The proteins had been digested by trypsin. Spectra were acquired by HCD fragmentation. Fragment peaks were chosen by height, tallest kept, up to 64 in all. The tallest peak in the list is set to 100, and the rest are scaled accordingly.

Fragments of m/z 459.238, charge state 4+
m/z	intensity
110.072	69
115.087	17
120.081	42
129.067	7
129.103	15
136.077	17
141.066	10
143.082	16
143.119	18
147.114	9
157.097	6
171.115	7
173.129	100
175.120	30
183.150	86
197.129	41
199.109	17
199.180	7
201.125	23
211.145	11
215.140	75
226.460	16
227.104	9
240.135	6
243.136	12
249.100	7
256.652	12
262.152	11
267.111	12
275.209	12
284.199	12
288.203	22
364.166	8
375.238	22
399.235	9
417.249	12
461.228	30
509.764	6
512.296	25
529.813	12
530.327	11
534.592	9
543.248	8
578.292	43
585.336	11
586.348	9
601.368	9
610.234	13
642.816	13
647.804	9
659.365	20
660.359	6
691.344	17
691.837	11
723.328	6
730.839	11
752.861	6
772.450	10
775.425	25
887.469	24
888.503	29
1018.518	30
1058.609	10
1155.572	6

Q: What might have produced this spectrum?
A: ELPIPEHMDIFHLSR (prob. 0.99)

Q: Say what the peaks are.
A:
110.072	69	immonium H
115.087	17	unassigned
120.081	42	immonium F
129.067	7	unassigned
129.103	15	unassigned
136.077	17	unassigned
141.066	10	unassigned
143.082	16	unassigned
143.119	18	unassigned
147.114	9	unassigned
157.097	6	unassigned
171.115	7	unassigned
173.129	100	LS-CO internal
175.120	30	y1
183.150	86	LP-CO internal
197.129	41	unassigned
199.109	17	PE-CO internal
199.180	7	unassigned
201.125	23	LS internal
211.145	11	LP internal
215.140	75	a2
226.460	16	unassigned
227.104	9	PE internal
240.135	6	unassigned
243.136	12	b2
249.100	7	EH-H2O internal
256.652	12	y4(2+)
262.152	11	y2
267.111	12	EH internal
275.209	12	unassigned
284.199	12	unassigned
288.203	22	unassigned
364.166	8	PEH internal
375.238	22	y3
399.235	9	unassigned
417.249	12	unassigned
461.228	30	y11(3+)
509.764	6	y8(2+)
512.296	25	y4
529.813	12	unassigned
530.327	11	unassigned
534.592	9	unassigned
543.248	8	unassigned
578.292	43	y9(2+)
585.336	11	unassigned
586.348	9	unassigned
601.368	9	unassigned
610.234	13	PEHMD internal
642.816	13	y10(2+)
647.804	9	unassigned
659.365	20	y5
660.359	6	unassigned
691.344	17	y11(2+)
691.837	11	unassigned
723.328	6	unassigned
730.839	11	unassigned
752.861	6	unassigned
772.450	10	y6
775.425	25	unassigned
887.469	24	y7
888.503	29	unassigned
1018.518	30	y8
1058.609	10	unassigned
1155.572	6	y9

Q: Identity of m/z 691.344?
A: m/z 691.344 is due to y11(2+), that is, the last 11 residues (PEHMDIFHLSR), charge 2+.

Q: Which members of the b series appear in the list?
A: b2.

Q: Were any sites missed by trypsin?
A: None were missed.